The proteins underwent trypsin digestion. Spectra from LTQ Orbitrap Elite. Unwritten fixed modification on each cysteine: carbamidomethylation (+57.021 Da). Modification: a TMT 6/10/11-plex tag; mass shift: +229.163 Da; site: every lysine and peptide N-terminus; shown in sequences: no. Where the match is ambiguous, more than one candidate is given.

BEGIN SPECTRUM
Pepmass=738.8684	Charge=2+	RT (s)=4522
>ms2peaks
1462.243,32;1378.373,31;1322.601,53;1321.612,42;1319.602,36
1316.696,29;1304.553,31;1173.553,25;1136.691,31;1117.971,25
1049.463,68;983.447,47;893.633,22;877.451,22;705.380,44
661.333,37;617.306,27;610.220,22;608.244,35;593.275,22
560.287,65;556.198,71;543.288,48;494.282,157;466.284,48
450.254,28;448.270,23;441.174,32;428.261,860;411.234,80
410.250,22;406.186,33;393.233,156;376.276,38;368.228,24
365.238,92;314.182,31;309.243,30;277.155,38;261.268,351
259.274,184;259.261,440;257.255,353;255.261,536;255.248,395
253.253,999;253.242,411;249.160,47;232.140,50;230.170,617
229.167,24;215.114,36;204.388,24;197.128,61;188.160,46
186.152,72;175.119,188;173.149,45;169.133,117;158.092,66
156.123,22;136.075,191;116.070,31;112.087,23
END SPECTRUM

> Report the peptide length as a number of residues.
It has 11 residues.

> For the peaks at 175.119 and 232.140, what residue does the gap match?
The residue mass of glycine (G) is 57.021, which matches the gap of 57.021.

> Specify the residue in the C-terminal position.
R, that is, arginine.

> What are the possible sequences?
- YTPNNDDPVGR (99%)

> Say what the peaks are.
- 112.087: immonium R-NH3
- 136.075: immonium Y
- 158.092: y_1-NH3
- 175.119: y_1
- 215.114: y_2-NH3
- 230.170: cleaved tag
- 232.140: y_2
- 314.182: y_3-NH3
- 365.238: a_1
- 393.233: b_1
- 410.250: y_4-H2O
- 411.234: y_4-NH3
- 428.261: y_4
- 441.174: int PNND
- 466.284: a_2
- 494.282: b_2
- 543.288: y_5
- 556.198: int PNNDD
- 705.380: b_4
- 983.447: y_9

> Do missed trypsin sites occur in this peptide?
None present.

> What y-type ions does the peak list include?
y1, y2, y4, y5 and y9.

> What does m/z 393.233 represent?
Identity of m/z 393.233: b_1 - the first residue (Y), charge 1+.